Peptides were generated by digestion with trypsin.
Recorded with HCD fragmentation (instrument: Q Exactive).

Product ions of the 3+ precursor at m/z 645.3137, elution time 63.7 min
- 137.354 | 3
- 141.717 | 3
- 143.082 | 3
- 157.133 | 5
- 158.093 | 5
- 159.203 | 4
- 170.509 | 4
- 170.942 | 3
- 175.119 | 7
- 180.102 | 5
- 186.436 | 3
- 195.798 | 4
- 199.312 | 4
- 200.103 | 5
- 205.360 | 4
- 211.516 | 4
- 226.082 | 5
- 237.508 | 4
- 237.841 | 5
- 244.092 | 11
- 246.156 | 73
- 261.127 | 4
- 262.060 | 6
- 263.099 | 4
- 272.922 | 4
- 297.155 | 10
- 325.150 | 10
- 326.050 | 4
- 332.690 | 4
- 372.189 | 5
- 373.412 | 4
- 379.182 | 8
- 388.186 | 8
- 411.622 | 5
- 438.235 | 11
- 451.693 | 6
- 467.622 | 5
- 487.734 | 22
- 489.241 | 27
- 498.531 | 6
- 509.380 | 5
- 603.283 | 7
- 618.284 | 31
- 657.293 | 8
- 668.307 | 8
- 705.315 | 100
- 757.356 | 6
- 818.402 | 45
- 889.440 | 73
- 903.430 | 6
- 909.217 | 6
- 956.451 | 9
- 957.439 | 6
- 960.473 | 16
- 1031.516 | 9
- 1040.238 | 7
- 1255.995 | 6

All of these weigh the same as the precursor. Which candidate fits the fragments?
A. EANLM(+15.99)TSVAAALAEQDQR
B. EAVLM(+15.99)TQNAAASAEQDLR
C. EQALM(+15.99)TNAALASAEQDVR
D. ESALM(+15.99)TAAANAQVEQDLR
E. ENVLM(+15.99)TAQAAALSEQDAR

Choose E, ENVLM(+15.99)TAQAAALSEQDAR.

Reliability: 0.99
Labelled peaks: 143.082 is internal AA, 158.093 is y1-NH3, 175.119 is y1, 200.103 is internal AQ, 226.082 is b2-H2O, 244.092 is b2, 246.156 is y2, 261.127 is internal LM(+15.99), 325.150 is b3-H2O, 372.189 is internal TAQA, 438.235 is b4-H2O, 489.241 is y4, 603.283 is b5, 618.284 is y5, 705.315 is y6, 757.356 is b7-H2O, 818.402 is y7, 889.440 is y8, 903.430 is b8, 956.451 is b9-H2O, 957.439 is b9-NH3, 960.473 is y9, 1031.516 is y10